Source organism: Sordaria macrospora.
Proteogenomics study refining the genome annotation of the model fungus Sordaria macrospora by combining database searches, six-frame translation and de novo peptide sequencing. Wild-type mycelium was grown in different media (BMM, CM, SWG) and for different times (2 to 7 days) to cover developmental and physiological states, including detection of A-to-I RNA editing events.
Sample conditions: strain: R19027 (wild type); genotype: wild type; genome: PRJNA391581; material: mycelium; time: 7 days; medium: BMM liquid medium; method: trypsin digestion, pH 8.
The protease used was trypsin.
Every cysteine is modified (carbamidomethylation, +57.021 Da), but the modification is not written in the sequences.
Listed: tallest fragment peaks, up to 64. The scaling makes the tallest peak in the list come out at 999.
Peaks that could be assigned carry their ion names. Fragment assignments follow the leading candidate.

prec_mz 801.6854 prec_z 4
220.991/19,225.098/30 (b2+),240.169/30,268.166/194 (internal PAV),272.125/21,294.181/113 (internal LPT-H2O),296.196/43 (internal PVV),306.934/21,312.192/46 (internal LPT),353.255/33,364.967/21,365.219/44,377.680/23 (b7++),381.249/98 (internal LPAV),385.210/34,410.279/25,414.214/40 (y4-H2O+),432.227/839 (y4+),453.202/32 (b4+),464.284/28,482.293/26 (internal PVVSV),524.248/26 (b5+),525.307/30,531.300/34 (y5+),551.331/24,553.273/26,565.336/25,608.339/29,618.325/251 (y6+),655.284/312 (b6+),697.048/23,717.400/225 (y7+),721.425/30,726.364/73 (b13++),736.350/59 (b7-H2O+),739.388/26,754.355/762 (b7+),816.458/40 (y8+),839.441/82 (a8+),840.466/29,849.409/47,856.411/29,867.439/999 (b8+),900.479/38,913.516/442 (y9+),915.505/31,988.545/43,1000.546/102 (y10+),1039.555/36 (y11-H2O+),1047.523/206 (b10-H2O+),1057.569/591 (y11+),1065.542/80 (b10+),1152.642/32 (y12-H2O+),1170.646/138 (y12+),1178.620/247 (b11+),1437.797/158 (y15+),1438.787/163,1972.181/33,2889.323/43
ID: HSLDAMVLPTLWSTTLPAVLGSPVVSVPMGK [almost certain, 99%]
Modified residues: none | Bonds covered: 19 of 30 | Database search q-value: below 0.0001 | Protein: Amidase domain-containing protein (SMACR_00502, A0A8S9A442) | Protein positions: 459-489 | Taxon: Sordaria macrospora | Order taken from the database: H1-S2, L3-D4, P9-T10, W12-S13, T14-L16, P17-V19, P28-K31